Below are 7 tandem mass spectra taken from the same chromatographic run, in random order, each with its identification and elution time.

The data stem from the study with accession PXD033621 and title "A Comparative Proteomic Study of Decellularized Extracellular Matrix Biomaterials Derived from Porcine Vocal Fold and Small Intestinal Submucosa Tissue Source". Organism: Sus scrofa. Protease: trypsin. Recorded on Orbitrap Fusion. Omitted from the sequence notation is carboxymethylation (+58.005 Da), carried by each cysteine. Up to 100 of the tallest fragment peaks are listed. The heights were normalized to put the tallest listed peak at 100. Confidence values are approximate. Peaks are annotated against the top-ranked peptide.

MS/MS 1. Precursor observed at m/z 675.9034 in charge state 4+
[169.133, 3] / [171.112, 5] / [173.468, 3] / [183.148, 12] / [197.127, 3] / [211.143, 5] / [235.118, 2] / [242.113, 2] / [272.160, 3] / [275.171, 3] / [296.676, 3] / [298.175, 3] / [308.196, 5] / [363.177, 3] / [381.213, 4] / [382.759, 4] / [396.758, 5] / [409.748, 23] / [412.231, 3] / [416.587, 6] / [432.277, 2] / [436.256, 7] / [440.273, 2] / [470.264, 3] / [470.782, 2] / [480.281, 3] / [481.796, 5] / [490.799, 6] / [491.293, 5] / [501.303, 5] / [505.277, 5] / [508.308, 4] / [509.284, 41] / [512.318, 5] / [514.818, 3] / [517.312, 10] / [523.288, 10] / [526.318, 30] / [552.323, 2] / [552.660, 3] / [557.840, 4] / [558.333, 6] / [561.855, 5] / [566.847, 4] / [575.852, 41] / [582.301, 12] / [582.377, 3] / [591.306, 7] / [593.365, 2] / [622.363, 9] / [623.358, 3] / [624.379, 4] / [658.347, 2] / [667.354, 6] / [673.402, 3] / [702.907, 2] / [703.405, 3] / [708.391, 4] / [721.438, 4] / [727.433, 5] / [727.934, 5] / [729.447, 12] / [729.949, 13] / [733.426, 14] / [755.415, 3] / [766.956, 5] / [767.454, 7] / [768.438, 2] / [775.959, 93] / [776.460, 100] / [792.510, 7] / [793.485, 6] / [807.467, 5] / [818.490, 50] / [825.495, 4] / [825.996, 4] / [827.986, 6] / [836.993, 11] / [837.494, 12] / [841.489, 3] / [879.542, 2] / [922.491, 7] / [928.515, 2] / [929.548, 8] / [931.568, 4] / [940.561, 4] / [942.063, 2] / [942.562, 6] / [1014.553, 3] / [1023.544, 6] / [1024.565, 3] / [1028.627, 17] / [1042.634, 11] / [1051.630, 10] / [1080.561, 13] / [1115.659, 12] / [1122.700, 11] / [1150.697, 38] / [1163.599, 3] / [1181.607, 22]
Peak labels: y2 +QK at 275.17 | y3 +H at 412.23 | y4 +P at 509.28 | y5 +I at 622.36 | y6 +V at 721.44 | y7 +P at 818.49 | y7^2+ at 409.75 | y8 +L at 931.57 | y9 +P at 1028.63 | y9^2+ at 514.82 | y10 +S at 1115.66 | y10^2+ at 558.33 | y13^2+ +PIQ at 727.43 | y14^2+ +P at 775.96 | y15^2+ +V at 825.50 | b5 at 582.38 | b7 +PI at 792.51 | b7^2+ at 396.76 | b8 +S at 879.54 | b8^2+ at 440.27 | b9^2+ +T at 490.80 | b10 +A at 1051.63 | b10^2+ at 526.32 | b11 +V at 1150.70 | b11^2+ at 575.85 | b12^2+ +P at 624.38 | b12^3+ at 416.59 | b14^2+ +PI at 729.45 | b16^2+ +QS at 836.99 | b18^2+ +PL at 942.06 | y14-H2O^2+ at 766.96 | b9-H2O^2+ at 481.80 | b10-H2O^2+ at 517.31 | b11-H2O^2+ at 566.85 | b16-H2O^2+ at 827.99 | a11 at 1122.70 | internal VP-CO at 169.13 | internal AV at 171.11 | internal PI-CO at 183.15 | internal VP at 197.13 | internal PI at 211.14 | internal PH at 235.12 | internal TAV at 272.16 | internal PIS at 298.18 | internal PIP at 308.20 | internal PHQ at 363.18 | internal PPIQ at 436.26 | internal PISTA at 470.26 | internal PPIQS at 523.29 | y13^2+ iso1 at 727.93 | b14^2+ iso1 at 729.95 | y14-H2O^2+ iso1 at 767.45 | y14^2+ iso1 at 776.46 | y15^2+ iso1 at 826.00 | b16^2+ iso1 at 837.49
Assignment: SKRPIPISTAVPPIQSPLPVIPHQK
Assignment confidence: 0.99
RT: 70.6 min

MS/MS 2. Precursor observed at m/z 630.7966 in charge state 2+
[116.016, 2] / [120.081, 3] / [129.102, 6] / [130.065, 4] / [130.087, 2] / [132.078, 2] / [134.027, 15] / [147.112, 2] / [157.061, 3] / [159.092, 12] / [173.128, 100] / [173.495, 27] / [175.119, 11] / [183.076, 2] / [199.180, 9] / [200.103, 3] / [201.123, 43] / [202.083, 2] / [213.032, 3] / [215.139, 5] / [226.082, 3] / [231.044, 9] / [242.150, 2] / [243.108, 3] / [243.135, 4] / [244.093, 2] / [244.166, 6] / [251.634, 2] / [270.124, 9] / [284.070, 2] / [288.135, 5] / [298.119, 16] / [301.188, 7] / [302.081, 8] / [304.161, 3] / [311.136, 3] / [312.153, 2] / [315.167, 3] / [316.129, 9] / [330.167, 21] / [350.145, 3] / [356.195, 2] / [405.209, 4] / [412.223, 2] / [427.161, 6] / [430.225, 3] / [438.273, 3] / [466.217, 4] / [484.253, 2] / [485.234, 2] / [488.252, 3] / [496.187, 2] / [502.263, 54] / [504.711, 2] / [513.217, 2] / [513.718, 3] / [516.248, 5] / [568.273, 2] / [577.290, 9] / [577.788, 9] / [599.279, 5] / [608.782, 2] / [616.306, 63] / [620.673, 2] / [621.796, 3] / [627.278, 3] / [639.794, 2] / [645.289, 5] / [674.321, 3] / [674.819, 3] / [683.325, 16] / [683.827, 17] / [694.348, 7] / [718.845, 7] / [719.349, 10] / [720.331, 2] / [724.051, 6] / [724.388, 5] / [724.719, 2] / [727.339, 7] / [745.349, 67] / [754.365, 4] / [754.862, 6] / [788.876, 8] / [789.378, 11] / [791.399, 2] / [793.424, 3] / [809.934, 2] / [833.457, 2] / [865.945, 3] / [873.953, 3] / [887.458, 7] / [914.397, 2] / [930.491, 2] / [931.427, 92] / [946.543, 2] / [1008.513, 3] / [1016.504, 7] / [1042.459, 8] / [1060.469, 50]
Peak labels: y1 +R at 175.12 | y2 +E at 304.16 | y3 +T at 405.21 | y4 +P at 502.26 | y5 +N at 616.31 | y6 +E at 745.35 | y7 +W at 931.43 | y7^2+ at 466.22 | y8 +E at 1060.47 | b2 +SL at 201.12 | b3 +E at 330.17 | b4 +W at 516.25 | b5 +E at 645.29 | y4-H2O at 484.25 | y4-NH3 at 485.23 | y5-NH3 at 599.28 | y6-H2O at 727.34 | y7-NH3 at 914.40 | y8-H2O at 1042.46 | b3-H2O at 312.15 | b5-H2O at 627.28 | a2 at 173.13 | a4 at 488.25 | p-H2O^2+ at 621.80 | internal LE-CO at 215.14 | internal EN-H2O at 226.08 | internal LE at 243.14 | internal EN at 244.09 | internal EW-CO at 288.14 | internal EW-H2O at 298.12 | internal EW at 316.13 | immonium W at 159.09
Assignment: SLEWENPTER
Assignment confidence: 0.99
RT: 50.8 min

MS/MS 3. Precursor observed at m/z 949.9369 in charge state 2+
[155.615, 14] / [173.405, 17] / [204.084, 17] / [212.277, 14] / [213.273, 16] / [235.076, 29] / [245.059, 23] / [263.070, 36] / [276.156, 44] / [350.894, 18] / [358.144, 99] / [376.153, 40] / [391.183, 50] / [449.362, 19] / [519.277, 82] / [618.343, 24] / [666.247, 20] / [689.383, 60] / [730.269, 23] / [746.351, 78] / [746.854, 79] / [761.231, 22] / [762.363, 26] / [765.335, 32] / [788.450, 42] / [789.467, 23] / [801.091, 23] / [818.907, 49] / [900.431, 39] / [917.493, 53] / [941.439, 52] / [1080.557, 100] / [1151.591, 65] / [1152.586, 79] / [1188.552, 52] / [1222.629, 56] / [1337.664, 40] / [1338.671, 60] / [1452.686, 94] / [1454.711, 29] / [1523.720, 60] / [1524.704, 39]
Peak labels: y2 +EK at 276.16 | y3 +D at 391.18 | y4 +K at 519.28 | y5 +V at 618.34 | y6 +A at 689.38 | y7 +V at 788.45 | y8 +E at 917.49 | y9 +Y at 1080.56 | y10 +A at 1151.59 | y11 +A at 1222.63 | y12 +D at 1337.66 | y13 +D at 1452.69 | y14 +A at 1523.72 | y14^2+ at 762.36 | y15^2+ +L at 818.91 | b2 +CT at 263.07 | b3 +L at 376.15 | b2-H2O at 245.06 | b3-H2O at 358.14 | b7-H2O at 730.27 | a2 at 235.08 | y10 iso1 at 1152.59 | y12 iso1 at 1338.67
Assignment: CTLADDAAYEVAVKDEK
Assignment confidence: 0.99
RT: 62.1 min

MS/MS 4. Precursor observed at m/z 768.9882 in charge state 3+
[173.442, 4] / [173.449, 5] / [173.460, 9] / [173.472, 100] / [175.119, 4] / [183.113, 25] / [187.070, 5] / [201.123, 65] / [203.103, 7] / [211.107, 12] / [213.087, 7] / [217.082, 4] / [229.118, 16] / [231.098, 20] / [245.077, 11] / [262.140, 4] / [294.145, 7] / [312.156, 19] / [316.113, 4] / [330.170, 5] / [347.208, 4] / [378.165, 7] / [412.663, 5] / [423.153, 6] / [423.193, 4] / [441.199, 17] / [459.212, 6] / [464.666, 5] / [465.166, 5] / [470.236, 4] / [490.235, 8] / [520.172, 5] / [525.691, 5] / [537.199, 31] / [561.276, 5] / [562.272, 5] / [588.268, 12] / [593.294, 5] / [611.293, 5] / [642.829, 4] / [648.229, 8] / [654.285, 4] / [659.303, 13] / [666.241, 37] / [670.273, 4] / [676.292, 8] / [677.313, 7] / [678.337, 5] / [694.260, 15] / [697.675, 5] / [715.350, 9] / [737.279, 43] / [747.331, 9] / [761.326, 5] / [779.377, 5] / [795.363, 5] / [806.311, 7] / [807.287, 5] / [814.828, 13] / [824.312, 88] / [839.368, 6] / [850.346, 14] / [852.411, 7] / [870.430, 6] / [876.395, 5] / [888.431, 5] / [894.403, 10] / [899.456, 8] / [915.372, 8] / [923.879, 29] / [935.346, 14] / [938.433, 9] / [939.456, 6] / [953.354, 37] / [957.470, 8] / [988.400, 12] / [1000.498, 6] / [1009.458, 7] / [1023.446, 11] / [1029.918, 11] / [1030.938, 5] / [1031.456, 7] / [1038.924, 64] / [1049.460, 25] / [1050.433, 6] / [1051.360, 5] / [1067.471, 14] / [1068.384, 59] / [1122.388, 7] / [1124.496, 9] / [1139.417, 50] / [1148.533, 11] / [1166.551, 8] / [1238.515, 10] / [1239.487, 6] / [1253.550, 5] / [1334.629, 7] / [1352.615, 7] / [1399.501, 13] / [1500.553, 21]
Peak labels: y2 +DK at 262.14 | y3 +C at 423.15 | y4 +N at 537.20 | y5 +E at 666.24 | y6 +A at 737.28 | y7 +S at 824.31 | y7^2+ at 412.66 | y8 +E at 953.35 | y9 +D at 1068.38 | y10 +A at 1139.42 | y12 +CV at 1399.50 | y13 +T at 1500.55 | y14^2+ +K at 814.83 | y15^2+ +A at 850.35 | y16^2+ +F at 923.88 | y17^2+ +E at 988.40 | y18^2+ +T at 1038.92 | b2 +EV at 229.12 | b3 +T at 330.17 | b4 +E at 459.21 | b6 +FA at 677.31 | b9 +KTC at 1067.47 | b10 +V at 1166.55 | b12 +AD at 1352.62 | y4-NH3 at 520.17 | y5-H2O at 648.23 | y7-NH3 at 807.29 | y8-H2O at 935.35 | y9-NH3 at 1051.36 | y9-H2O^2+ at 525.69 | y10-NH3 at 1122.39 | y16-NH3^2+ at 915.37 | y18-H2O^2+ at 1029.92 | b2-H2O at 211.11 | b3-H2O at 312.16 | b4-H2O at 441.20 | b5-H2O at 588.27 | b6-H2O at 659.30 | b9-H2O at 1049.46 | b10-H2O at 1148.53 | a2 at 201.12 | internal AD at 187.07 | internal TE-CO at 203.10 | internal TE-H2O at 213.09 | internal ES at 217.08 | internal TE at 231.10 | internal DE at 245.08 | internal ADE at 316.11 | internal FAK at 347.21 | internal TEF at 378.17 | internal KTCV at 490.24
Assignment: EVTEFAKTCVADESAENCDK
Assignment confidence: 0.99
RT: 45.9 min

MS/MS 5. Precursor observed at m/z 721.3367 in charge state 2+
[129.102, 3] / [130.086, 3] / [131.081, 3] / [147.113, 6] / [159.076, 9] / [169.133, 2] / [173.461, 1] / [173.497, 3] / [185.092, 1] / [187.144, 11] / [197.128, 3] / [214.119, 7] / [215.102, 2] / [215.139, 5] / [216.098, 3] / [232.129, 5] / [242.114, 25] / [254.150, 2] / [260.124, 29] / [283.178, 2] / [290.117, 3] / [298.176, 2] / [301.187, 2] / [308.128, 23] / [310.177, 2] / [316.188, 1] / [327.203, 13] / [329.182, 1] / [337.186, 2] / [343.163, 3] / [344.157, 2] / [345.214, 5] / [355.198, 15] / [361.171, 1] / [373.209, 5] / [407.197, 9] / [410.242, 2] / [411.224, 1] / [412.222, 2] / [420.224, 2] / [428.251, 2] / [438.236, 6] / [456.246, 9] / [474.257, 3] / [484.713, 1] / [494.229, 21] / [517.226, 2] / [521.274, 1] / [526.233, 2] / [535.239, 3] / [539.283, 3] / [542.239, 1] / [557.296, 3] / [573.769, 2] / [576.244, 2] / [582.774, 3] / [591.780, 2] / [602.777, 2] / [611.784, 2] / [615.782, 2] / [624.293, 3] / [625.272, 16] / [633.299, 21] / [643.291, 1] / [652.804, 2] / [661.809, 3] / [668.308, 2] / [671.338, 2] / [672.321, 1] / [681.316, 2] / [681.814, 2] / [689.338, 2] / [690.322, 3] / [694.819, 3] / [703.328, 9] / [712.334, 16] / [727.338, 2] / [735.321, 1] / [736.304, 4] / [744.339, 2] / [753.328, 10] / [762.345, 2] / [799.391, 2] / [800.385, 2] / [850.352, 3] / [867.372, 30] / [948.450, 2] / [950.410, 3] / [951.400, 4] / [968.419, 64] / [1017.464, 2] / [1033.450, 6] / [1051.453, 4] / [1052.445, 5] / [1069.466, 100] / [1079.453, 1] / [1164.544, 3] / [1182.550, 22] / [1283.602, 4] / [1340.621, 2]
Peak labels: y1 +K at 147.11 | y2 +C at 308.13 | y3 +V at 407.20 | y4 +S at 494.23 | y5 +M at 625.27 | y6 +Q at 753.33 | y7 +N at 867.37 | y8 +T at 968.42 | y8^2+ at 484.71 | y9 +T at 1069.47 | y9^2+ at 535.24 | y10 +L at 1182.55 | y10^2+ at 591.78 | y11 +T at 1283.60 | y12 +G at 1340.62 | b2 +TG at 159.08 | b3 +T at 260.12 | b4 +L at 373.21 | b5 +T at 474.26 | b9 at 948.45 | y1-H2O at 129.10 | y1-NH3 at 130.09 | y2-H2O at 290.12 | y6-H2O at 735.32 | y6-NH3 at 736.30 | y7-NH3 at 850.35 | y8-H2O at 950.41 | y8-NH3 at 951.40 | y9-H2O at 1051.45 | y9-NH3 at 1052.45 | y9-H2O^2+ at 526.23 | y10-H2O at 1164.54 | y10-H2O^2+ at 582.77 | y11-H2O^2+ at 633.30 | y12-H2O^2+ at 661.81 | b3-H2O at 242.11 | b4-H2O at 355.20 | b5-H2O at 456.25 | b6-H2O at 557.30 | b7-H2O at 671.34 | b7-NH3 at 672.32 | b8-H2O at 799.39 | b8-NH3 at 800.39 | b10-H2O at 1017.46 | a2 at 131.08 | a3 at 232.13 | a4 at 345.21 | p-H2O^2+ at 712.33 | internal TL-CO at 187.14 | internal TL-H2O at 197.13 | internal TL at 215.14 | internal TN at 216.10 | internal TLT-H2O at 298.18 | internal TLT at 316.19 | internal TNQ at 344.16
Assignment: TGTLTTNQMSVCK
Assignment confidence: 0.99
RT: 35.2 min

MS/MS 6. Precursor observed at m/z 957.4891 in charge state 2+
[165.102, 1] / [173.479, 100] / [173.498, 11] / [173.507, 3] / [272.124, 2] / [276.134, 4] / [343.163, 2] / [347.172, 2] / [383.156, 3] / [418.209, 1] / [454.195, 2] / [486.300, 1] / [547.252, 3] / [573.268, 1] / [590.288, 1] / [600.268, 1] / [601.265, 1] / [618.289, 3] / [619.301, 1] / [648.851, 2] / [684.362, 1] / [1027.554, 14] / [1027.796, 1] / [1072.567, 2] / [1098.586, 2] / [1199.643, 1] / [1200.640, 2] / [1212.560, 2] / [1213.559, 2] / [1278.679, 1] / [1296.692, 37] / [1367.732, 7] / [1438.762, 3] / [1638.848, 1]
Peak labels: y4 at 486.30 | y9 at 1027.55 | y10 +A at 1098.59 | y11 +T at 1199.64 | y12 +P at 1296.69 | y12^2+ at 648.85 | y13 +A at 1367.73 | y13^2+ at 684.36 | y14 +A at 1438.76 | y16 +AE at 1638.85 | b2 +FQ at 276.13 | b3 +A at 347.17 | b5 +EA at 547.25 | b6 +A at 618.29 | y12-H2O at 1278.68 | b6-NH3 at 601.27 | internal AEA at 272.12 | internal AEAA at 343.16 | y11 iso1 at 1200.64
Assignment: FQAEAAPTAPQTSQTPLR
Assignment confidence: 0.99
RT: 45.6 min

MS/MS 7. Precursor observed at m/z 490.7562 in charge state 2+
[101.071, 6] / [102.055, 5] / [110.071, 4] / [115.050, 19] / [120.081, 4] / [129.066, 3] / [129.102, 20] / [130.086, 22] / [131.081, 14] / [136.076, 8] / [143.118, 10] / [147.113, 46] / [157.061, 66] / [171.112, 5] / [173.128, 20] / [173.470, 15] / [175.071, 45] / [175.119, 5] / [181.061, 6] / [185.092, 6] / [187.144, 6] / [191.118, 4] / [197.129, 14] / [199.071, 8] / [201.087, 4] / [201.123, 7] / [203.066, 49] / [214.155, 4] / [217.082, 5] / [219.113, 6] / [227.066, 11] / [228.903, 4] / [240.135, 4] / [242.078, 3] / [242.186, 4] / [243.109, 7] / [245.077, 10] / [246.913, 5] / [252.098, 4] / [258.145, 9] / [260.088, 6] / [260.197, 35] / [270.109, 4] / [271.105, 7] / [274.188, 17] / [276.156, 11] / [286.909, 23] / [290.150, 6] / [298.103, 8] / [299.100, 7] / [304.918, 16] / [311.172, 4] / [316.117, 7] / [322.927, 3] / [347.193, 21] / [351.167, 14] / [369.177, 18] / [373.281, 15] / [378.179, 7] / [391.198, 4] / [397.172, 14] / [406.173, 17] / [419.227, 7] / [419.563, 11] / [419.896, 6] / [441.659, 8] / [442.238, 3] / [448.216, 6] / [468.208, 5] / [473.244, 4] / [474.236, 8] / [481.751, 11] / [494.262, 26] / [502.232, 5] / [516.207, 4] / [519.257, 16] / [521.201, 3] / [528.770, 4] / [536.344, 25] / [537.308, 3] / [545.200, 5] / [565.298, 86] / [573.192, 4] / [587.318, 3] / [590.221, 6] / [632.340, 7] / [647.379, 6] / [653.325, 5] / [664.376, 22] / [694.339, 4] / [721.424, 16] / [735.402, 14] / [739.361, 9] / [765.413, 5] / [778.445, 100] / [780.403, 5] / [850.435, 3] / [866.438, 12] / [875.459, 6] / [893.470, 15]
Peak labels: y1 +K at 147.11 | y2 +L at 260.20 | y3 +I at 373.28 | y4 +Y at 536.34 | y6 +GQ at 721.42 | y7 +G at 778.45 | y8 +D at 893.47 | b2 +SD at 203.07 | b3 +G at 260.09 | y1-H2O at 129.10 | y1-NH3 at 130.09 | y2-H2O at 242.19 | y5-NH3 at 647.38 | y8-H2O at 875.46 | b3-H2O at 242.08 | b4-H2O at 299.10 | b6-H2O at 590.22 | a2 at 175.07 | p-H2O^2+ at 481.75 | internal GGQ at 243.11 | internal GGQY at 406.17 | immonium Q at 101.07 | immonium Y at 136.08
Assignment: SDGGQYILK
Assignment confidence: 0.99
RT: 32.2 min